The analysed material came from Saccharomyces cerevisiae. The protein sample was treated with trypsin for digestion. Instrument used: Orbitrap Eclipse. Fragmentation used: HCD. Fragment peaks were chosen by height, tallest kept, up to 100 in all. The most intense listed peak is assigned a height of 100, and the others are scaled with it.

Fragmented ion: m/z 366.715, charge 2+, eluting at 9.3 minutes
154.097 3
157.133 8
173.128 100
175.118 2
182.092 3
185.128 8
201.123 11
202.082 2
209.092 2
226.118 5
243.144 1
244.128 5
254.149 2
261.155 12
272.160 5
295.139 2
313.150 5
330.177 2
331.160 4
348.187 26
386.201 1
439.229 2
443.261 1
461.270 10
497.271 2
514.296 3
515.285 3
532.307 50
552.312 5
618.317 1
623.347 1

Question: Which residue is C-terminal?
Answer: Lysine, written K.

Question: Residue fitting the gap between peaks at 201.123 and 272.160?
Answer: Here the gap is 71.037, a match for alanine (A) with its residue mass of 71.037.

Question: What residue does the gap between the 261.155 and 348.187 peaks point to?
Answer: The match is serine (S): gap 87.032, residue mass 87.032.

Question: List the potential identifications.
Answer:
1. SIALSNK (prob. 98%)

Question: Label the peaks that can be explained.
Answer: y2 (261.155); y3 (348.187); y4 (461.270); y5 (532.307); b2 (201.123); b3 (272.160); y2-H2O (243.144); y2-NH3 (244.128); y3-H2O (330.177); y3-NH3 (331.160); y4-H2O (443.261); y5-H2O (514.296); y5-NH3 (515.285); b3-H2O (254.149); a2 (173.128); internal-IA-CO (157.133); internal-IA (185.128); internal-SN (202.082); internal-ALSN (386.201)

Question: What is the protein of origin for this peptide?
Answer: Low-affinity glucose transporter HXT4 (HXT4, P32467), residues 281 to 287.